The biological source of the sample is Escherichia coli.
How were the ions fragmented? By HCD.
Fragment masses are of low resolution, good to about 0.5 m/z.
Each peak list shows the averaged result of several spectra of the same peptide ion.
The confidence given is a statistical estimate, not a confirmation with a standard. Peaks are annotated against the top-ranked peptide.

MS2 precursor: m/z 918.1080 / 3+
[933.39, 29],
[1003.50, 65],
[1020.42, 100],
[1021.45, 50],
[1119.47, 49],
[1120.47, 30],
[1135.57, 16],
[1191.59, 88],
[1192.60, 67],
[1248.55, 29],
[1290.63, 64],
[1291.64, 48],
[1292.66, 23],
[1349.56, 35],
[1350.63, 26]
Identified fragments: 933.39 -> y7, 1003.50 -> b10, 1020.42 -> y8, 1021.45 -> y8 M+1, 1119.47 -> y9, 1120.47 -> y9 M+1, 1191.59 -> b12, 1192.60 -> b12 M+1, 1248.55 -> y10, 1290.63 -> b13, 1291.64 -> b13 M+1, 1349.56 -> y11, 1350.63 -> y11 M+1
Leading candidate: Q[Gln->pyro-Glu]LAAVAHSLEMGVLTEVSNEEEQER
Est. probability: 90%
Chemical formula: C115H186N32O44S | Calculated monoisotopic mass: 2751.3021 Da | Explained intensity: 95% | Backbone bonds with an ion: 8 of 24 | Order taken from the database: Q1-E10, M11-G12, N19-R25